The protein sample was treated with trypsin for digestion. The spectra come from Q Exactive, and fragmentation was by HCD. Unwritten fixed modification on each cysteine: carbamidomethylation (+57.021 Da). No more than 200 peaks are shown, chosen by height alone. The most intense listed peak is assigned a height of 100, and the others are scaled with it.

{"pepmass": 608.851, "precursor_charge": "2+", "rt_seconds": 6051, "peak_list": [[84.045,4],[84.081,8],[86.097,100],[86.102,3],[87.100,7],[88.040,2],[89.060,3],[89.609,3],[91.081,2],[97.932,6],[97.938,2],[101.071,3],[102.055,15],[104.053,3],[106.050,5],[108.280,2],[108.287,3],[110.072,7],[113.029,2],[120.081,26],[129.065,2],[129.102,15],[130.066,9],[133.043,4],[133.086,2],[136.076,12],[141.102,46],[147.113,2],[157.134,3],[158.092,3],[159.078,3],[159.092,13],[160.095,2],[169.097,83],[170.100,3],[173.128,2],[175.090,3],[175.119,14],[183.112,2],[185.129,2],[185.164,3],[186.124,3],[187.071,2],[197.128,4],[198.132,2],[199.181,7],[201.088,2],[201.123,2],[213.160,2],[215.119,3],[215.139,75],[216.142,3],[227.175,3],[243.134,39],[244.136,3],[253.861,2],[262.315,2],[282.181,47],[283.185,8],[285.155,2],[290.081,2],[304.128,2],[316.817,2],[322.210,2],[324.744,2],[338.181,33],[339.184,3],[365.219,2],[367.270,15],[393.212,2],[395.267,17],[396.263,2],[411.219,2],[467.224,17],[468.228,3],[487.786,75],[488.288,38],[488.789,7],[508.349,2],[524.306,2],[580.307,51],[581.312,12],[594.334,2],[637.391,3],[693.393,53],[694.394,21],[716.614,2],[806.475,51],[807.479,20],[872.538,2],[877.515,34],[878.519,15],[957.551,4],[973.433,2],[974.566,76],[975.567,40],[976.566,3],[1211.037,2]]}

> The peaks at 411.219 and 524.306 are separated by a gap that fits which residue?
The distance between the peaks is 113.087, which fits the residue mass of leucine or isoleucine (L/I), 113.084.

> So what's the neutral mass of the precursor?
M = (m/z − 1.00728) × 2 = 1215.687 Da.

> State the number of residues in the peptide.
It contains 10 residues.

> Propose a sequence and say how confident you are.
LEPALILEYR (0.99)

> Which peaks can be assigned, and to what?
84.05: imm. E-H2O | 86.10: imm. L/I | 87.10: imm. L/I iso1 | 102.06: imm. E | 136.08: imm. Y | 141.10: PA-CO internal | 157.13: AL-CO internal | 158.09: y_1-NH3 | 169.10: PA internal | 170.10: PA internal iso1 | 175.12: y_1 | 185.13: AL internal | 199.18: LI-CO internal | 215.14: a_2 | 216.14: a_2 iso1 | 227.18: LI internal | 243.13: b_2 | 244.14: b_2 iso1 | 282.18: PAL internal | 283.19: PAL internal iso1 | 338.18: y_2 | 339.18: y_2 iso1 | 393.21: b_4-H2O | 395.27: PALI internal | 411.22: b_4 | 467.22: y_3 | 468.23: y_3 iso1 | 487.79: y_8++ | 488.29: y_8++ iso1 | 488.79: y_8++ iso2 | 508.35: PALIL internal | 524.31: b_5 | 580.31: y_4 | 581.31: y_4 iso1 | 637.39: b_6 | 693.39: y_5 | 694.39: y_5 iso1 | 806.48: y_6 | 807.48: y_6 iso1 | 877.52: y_7 | 878.52: y_7 iso1 | 974.57: y_8 | 975.57: y_8 iso1 | 976.57: y_8 iso2

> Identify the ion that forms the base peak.
m/z 86.097 is identified as imm. L/I, representing the immonium ion of leucine or isoleucine.

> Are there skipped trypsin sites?
None present.

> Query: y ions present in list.
y1, y2, y3, y4, y5, y6, y7 and y8.

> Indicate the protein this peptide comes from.
Aspartate--tRNA ligase, cytoplasmic (NEMVEDRAFT_v1g205625, A7S265), residues 345 to 354.